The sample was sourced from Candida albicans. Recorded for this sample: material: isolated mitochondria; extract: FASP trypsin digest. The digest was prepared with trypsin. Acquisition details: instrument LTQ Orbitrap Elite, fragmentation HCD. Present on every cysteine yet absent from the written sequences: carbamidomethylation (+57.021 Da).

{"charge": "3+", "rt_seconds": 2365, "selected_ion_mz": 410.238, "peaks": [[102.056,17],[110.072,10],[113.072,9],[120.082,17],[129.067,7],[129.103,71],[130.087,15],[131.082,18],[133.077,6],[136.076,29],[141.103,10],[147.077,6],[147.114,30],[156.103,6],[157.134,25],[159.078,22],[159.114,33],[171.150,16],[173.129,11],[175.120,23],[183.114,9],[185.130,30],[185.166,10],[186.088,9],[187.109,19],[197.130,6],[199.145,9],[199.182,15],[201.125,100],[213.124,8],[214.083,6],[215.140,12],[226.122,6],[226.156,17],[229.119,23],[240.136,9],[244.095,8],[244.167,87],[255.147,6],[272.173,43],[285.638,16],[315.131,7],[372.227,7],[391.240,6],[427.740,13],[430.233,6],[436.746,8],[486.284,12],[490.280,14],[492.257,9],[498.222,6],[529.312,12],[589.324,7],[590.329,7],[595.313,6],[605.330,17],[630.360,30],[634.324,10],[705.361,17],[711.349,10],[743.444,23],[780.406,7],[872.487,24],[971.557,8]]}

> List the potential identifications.
#1 ASVVEITKEPR (confident)

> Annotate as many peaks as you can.
imm E: 102.056
a2: 131.082
b2: 159.078
y1: 175.120
b3-H2O: 240.136
y2-NH3: 255.147
y2: 272.173
y6++: 372.227
y7-H2O++: 427.740
y7++: 436.746
y8++: 486.284
y4: 529.312
y5: 630.360
y6: 743.444
y7: 872.487
y8: 971.557

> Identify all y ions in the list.
y1, y2, y4, y5, y6, y7 and y8.

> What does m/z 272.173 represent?
m/z 272.173, ion y2, the last 2 residues (PR), charge 1+.

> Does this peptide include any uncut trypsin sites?
1, C-terminal to K8.

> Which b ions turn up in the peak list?
b2.